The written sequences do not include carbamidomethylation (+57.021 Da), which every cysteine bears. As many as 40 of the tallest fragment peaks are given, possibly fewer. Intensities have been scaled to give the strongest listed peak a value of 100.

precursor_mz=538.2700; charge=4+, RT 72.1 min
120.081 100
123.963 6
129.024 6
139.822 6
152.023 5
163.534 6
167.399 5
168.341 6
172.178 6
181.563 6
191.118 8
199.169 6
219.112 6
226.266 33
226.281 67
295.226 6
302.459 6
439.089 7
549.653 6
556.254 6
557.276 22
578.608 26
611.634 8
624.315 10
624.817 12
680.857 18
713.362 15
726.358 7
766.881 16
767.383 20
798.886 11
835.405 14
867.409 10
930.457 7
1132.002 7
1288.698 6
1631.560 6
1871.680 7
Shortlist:
#1 FAVVHGDGPRPNISFFSM(+15.99)R (90%)
PTMs: oxidation on M18 | Elemental formula: C97H144N28O26S | Monoisotopic mass: 2149.0527 Da | Precursor mass error: -0.9 ppm | Share of listed intensity explained: 52% | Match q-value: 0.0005 | From protein: Eukaryotic translation initiation factor 3 subunit B (CHLRE_03g190100v5, A8IRV6) | Residues: 484-502 | Precursor neutral mass: 2149.051 Da
Peak labels: imm F = 120.081, a2 = 191.118, b2 = 219.112, y4 = 556.254, y15(3+) = 578.608, y16(3+) = 611.634, b12(2+) = 624.315, b12(2+)+i = 624.817, b13(2+) = 680.857, b7 = 726.358, y14-CH4SO(2+) = 766.881, y14-CH4SO(2+)+i = 767.383, y14(2+) = 798.886, y15-CH4SO(2+) = 835.405, y15(2+) = 867.409

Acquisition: Organisms in this study: Synechocystis sp. PCC 6803 and Chlamydomonas reinhardtii. The study identifies interaction partners of the chloroplast protein VIA1 and the thylakoid remodelling factor VIPP1, using FLAG and anti-VIPP1 co-immunoprecipitation with mass spectrometry in Chlamydomonas reinhardtii under standard and high light, in wild type and via1 backgrounds, with bead-only or untagged controls. A FLAG IP of a tagged VIA1 ortholog in Synechocystis sp. PCC 6803 tests conservation. Recorded for this sample: extract: co-immunoprecipitation eluate, in-gel trypsin digest. Cleaved with trypsin. Fragmentation = HCD.